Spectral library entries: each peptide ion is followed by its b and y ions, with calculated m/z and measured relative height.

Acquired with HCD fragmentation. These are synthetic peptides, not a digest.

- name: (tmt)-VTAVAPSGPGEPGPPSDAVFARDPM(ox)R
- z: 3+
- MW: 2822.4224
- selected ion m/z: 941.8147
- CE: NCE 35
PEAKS
(175.119 : 22) [y1]
(329.239 : 32) [b1]
(419.207 : 67) [y3]
(430.286 : 20) [b2]
(501.323 : 45) [b3]
(534.234 : 2) [y4]
(539.777 : 17) [y9 2+]
(600.392 : 70) [b4]
(671.429 : 100) [b5]
(737.859 : 3) [y13 2+]
(768.482 : 2) [b6]
(814.896 : 17) [y15 2+]
(855.514 : 10) [b7]
(912.535 : 20) [b8]
(1066.609 : 3) [b10]
(1077.008 : 7) [y21 2+]
(1078.546 : 3) [y9]
(1112.526 : 5) [y22 2+]
(1145.605 : 2) [b22 2+]
(1193.573 : 3) [y10]
(1195.652 : 35) [b11]
(1203.119 : 78) [b23 2+]
(1248.103 : 3) [y25 2+]
(1325.163 : 2) [b25 2+]
(1349.726 : 5) [b13]
(1745.891 : 3) [b17]

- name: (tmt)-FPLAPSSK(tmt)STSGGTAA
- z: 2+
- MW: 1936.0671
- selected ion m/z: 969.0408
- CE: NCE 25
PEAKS
(377.239 : 100) [b1]
(474.291 : 2) [b2]
(587.375 : 15) [b3]
(640.338 : 7) [y12 2+]
(643.897 : 5) [b8 2+]
(651.294 : 1) [y8]
(658.413 : 44) [b4]
(675.857 : 4) [y13 2+]
(687.413 : 4) [b9 2+]
(737.937 : 8) [b10 2+]
(780.925 : 45) [y15 2+]
(809.964 : 6) [b12 2+]
(838.475 : 7) [b13 2+]
(842.497 : 1) [b6]
(888.998 : 18) [b14 2+]
(924.517 : 30) [b15 2+]
(1008.552 : 1) [y9]
(1182.616 : 1) [y11]
(1279.669 : 21) [y12]
(1350.706 : 5) [y13]
(1560.843 : 18) [y15]

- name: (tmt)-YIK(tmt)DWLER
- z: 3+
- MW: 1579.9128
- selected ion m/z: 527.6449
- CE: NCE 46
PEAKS
(175.119 : 85) [y1]
(304.162 : 8) [y2]
(393.234 : 33) [b1]
(417.246 : 7) [y3]
(432.291 : 9) [b3 2+]
(489.805 : 100) [b4 2+]
(506.318 : 16) [b2]
(538.309 : 2) [y6 2+]
(582.845 : 7) [b5 2+]
(594.851 : 3) [y7 2+]
(603.325 : 67) [y4]
(718.352 : 7) [y5]
(1075.610 : 1) [y6]

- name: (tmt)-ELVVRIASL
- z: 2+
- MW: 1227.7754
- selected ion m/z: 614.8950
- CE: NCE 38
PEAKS
(132.102 : 16) [y1]
(219.134 : 52) [y2]
(290.171 : 6) [y3]
(359.213 : 66) [b1]
(403.255 : 1) [y4]
(413.771 : 81) [b5 2+]
(470.313 : 12) [b6 2+]
(472.297 : 39) [b2]
(505.832 : 28) [b7 2+]
(549.348 : 37) [b8 2+]
(559.356 : 9) [y5]
(571.365 : 100) [b3]
(658.425 : 10) [y6]
(670.434 : 22) [b4]
(757.493 : 17) [y7]
(870.577 : 31) [y8]
(1010.656 : 1) [b7]